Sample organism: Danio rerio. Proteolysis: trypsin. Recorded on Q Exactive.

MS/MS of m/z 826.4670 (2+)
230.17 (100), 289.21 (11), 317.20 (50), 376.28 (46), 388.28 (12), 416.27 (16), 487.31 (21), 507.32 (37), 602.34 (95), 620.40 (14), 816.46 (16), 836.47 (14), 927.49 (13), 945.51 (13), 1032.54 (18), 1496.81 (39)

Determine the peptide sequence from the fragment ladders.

Precursor m/z = 826.4670, charge = 2+, neutral mass = 1650.919 Da.

Here is the y series, read from the C-terminus and starting from water plus a proton (19.018):
y1 376.28: +357.26 = K(+229.16)
y2 507.32: +131.04 = M
y3 620.40: +113.08 = L/I
y5 836.47: +216.07 = possibly D + T, or E + S (order not shown)
From the final y ion to the full peptide (MH+): 815.46 = an unassigned stretch

Reading from the N-terminal end, the b series starts at a proton (1.007):
b1 317.20: +316.19 = S with the terminal +229.16
b2 416.27: +99.07 = V
b3 487.31: +71.04 = A
b4 602.34: +115.03 = D
b6 816.46: +214.12 = possibly L/I + T (order not shown)
b7 945.51: +129.05 = E
b8 1032.54: +87.03 = S
From the last b ion to the whole peptide (MH+ - H2O): 601.38 = an unassigned stretch

So far the sequence reads (tmt)-SVAD[214.12]ESLMK(tmt), with masses in place of the unread parts. L is written for L/I.

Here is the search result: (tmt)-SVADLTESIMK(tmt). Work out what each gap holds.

214.12 = LT (calculated 214.132)
Total: 1650.927 Da calculated, 1650.919 Da from the precursor.

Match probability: 99%
Peak assignments:
ion	m/z
intact tag	230.17
a1	289.21
b1	317.20
y1	376.28
a2	388.28
b2	416.27
b3	487.31
y2	507.32
b4	602.34
y3	620.40
b6	816.46
y5	836.47
b7-H2O	927.49
b7	945.51
b8	1032.54